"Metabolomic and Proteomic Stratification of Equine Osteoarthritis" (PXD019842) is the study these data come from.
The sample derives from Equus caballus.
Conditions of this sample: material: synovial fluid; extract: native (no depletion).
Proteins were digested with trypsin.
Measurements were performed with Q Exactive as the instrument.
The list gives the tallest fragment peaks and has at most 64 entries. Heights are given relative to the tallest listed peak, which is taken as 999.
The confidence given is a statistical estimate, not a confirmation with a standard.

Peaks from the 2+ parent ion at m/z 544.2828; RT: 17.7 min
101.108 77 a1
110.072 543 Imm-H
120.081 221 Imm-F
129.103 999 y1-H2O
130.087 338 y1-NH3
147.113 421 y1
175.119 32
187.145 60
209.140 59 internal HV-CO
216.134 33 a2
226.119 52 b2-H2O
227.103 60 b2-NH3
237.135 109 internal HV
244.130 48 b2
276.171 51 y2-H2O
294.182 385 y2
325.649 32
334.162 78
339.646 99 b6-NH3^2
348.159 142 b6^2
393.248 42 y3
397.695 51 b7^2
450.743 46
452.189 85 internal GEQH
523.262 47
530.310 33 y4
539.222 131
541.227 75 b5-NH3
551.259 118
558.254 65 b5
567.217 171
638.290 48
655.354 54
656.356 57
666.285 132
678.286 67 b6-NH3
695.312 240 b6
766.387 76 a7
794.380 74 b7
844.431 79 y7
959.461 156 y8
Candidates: {"KDGEQHVFK": "99%"}
Error: +4.8 ppm | Intensity explained: 82% | Cleavages seen: 6 of 8 | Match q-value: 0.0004 | Taxon: Equus caballus | Residues the ladder does not order: G3-Q5